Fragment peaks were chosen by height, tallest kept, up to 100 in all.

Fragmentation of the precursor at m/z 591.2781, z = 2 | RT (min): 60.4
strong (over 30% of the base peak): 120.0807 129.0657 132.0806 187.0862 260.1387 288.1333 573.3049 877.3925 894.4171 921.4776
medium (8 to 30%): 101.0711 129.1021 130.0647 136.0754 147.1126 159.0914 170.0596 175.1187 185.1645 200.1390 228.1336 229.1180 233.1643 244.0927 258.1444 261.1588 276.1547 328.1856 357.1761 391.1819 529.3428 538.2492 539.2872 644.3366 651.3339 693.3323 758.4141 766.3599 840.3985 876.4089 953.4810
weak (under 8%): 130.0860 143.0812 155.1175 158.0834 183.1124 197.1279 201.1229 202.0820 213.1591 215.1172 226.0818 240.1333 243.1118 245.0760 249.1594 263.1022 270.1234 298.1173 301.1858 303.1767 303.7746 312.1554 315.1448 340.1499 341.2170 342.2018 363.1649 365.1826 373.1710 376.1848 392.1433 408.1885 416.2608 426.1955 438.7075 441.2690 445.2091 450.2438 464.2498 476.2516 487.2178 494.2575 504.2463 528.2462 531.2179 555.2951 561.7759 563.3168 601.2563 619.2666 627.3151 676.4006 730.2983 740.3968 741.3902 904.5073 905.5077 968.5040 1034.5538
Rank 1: TWQDIFDEK
Probability: 99%
Close rivals: nothing close
Elemental formula: C54H76N12O18
Theoretical neutral mass: 1180.5401 Da
Error: +1.3 ppm
Intensity explained: 44%
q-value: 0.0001
Protein match: Drebrin-like protein B (LOC116297894, A0A6P8I2N6)
Residues: 15-23
Order taken from the database: T1-W2
Fragment annotation:
- y1 +K, 147.11
- y2 +E, 276.15
- y3 +D, 391.18
- y4 +F, 538.25
- y5 +I, 651.33
- y6 +D, 766.36
- y7 +Q, 894.42
- b2 +TW, 288.13
- b4 +QD, 531.22
- y1-H2O, 129.10
- y1-NH3, 130.09
- y2-H2O, 258.14
- y3-H2O, 373.17
- y7-H2O, 876.41
- y7-NH3, 877.39
- y7-H2O++, 438.71
- b2-H2O, 270.12
- a2, 260.14
- internal-QDI, 357.18
- internal-DIF, 376.18
- internal-FDE, 392.14
- internal-QDIF, 504.25
- Imm-Q, 101.07
- Imm-F, 120.08
- Imm-W, 159.09
Likely also present: NLLFQDFQR, charge 2, m/z 590.81; its peaks: y1 175.12, b2 228.13, y2 303.18, b3 341.22, y3 450.24, y5 693.33, y6 840.40, y7 953.48

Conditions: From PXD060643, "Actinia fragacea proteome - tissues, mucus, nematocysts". The sample was taken from Actinia fragacea. Conditions of this sample: material: nematocysts; extract: SDT buffer protein extract, trypsin digest. Cleavage enzyme: trypsin. What were the spectra measured on? Q Exactive HF.